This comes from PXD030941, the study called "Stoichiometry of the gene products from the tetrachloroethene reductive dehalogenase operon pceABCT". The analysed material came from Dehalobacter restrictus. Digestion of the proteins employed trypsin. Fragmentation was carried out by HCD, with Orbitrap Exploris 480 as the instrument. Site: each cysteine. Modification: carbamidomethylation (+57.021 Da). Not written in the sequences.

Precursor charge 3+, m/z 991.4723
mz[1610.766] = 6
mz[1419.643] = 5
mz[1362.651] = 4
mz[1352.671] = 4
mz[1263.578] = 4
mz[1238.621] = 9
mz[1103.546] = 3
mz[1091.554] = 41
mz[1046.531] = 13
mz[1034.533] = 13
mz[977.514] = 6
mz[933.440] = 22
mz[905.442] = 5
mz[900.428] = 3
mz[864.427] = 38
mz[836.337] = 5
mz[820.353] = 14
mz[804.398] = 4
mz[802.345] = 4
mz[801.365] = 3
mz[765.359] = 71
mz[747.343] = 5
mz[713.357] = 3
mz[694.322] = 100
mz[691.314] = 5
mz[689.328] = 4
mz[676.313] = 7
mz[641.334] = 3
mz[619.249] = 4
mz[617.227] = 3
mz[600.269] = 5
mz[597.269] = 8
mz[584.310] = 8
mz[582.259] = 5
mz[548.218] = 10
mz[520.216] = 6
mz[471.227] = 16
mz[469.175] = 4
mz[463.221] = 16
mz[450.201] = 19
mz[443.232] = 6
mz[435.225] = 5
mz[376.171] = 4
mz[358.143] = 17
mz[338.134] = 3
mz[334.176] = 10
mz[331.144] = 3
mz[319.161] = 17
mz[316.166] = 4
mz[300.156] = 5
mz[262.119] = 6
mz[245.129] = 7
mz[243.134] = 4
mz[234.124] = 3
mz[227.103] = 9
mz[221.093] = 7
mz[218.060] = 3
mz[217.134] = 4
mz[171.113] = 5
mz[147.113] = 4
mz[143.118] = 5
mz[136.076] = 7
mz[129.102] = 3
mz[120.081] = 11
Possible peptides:
1. YGIEPEMIIGCVGGGSNFGGLVAPFMGDK (99%)
PTMs: only the fixed ones; Formula: C132H202N32O40S3; Calculated mass: 2971.3918 Da; Precursor mass error: +1.1 ppm; Explained intensity: 90%; Bonds covered: 21 of 28; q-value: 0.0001; Protein: tryptophan synthase (GQ588_08295, A0A857DH23)
Peaks accounted for: 694.322 y_6; 765.359 y_7; 1091.554 y_11; 864.427 y_8; 933.440 b_8; 450.201 y_4; 319.161 y_3; 358.143 int PEM; 463.221 b_4; 471.227 int PEMI; 820.353 b_7; 1034.533 y_10; 1046.531 b_9; 120.081 Imm-F; 334.176 b_3; 548.218 int PFMGD; 227.103 int EP; 1238.621 y_12; 584.310 int PEMII; 597.269 y_5; 245.129 int PF; 221.093 b_2; 676.313 y_6-H2O; 136.076 Imm-Y; 977.514 y_9; 262.119 int NF; 1610.766 y_17; 747.343 y_7-H2O; 435.225 a_4; 905.442 a_8; 171.113 int GI; 143.118 int GI-CO; 300.156 int GIE; 217.134 int PF-CO; 147.113 y_1; 1352.671 y_13; 1263.578 b_11; 1362.651 b_12; 802.345 b_7-H2O; 316.166 b_3-H2O; 243.134 int IE; 376.171 int PFM; 331.144 int IGC; 1103.546 b_10; 218.060 int GC; 129.102 y_1-H2O; 641.334 int PEMIIG; 234.124 int NF-CO